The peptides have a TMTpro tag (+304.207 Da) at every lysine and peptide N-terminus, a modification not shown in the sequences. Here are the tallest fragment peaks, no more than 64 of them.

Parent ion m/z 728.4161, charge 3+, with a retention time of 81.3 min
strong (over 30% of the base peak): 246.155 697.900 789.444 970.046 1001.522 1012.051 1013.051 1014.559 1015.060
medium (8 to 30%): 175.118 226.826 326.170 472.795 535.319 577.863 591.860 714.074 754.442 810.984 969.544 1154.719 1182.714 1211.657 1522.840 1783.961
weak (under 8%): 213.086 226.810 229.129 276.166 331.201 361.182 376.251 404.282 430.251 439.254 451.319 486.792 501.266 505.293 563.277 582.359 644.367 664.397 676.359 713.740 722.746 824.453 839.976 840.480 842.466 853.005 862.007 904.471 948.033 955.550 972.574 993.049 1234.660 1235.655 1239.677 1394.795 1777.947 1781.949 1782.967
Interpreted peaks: [(175.118, "y1"), (246.155, "y2"), (361.182, "y3"), (563.277, "y5"), (676.359, "y6"), (789.444, "y7"), (904.471, "y8"), (1001.522, "y9"), (501.266, "y9++"), (1211.657, "y11"), (1522.840, "y14"), (839.976, "y15++"), (376.251, "b1"), (505.293, "b2"), (331.201, "b3++"), (430.251, "b5++"), (972.574, "b6"), (486.792, "b6++"), (535.319, "b7++"), (1182.714, "b8"), (591.860, "b8++"), (1394.795, "b10"), (697.900, "b10++"), (754.442, "b11++"), (810.984, "b12++"), (969.544, "b15++"), (229.129, "y2-NH3"), (644.367, "b3-NH3"), (842.466, "b5-NH3"), (955.550, "b6-NH3"), (1154.719, "a8"), (722.746, "precursor-NH3+++"), (213.086, "internal PD"), (326.170, "internal IPD"), (439.254, "internal IPDL"), (840.480, "y15++ M+1"), (970.046, "b15++ M+1")]
Possible sequences:
#1 AERPTLPIPDLLTTDAR 0.99
Mods: only the fixed ones
Formula: C90[13C]7H164N24[15N]2O30
Monoisotopic mass: 2182.2282 Da
Error: -0.8 ppm
Peptide ends: one end was not made by the enzyme
Order not shown by the fragments: P4-T5

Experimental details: Peptides were generated by digestion with trypsin. Run on Orbitrap Fusion Lumos.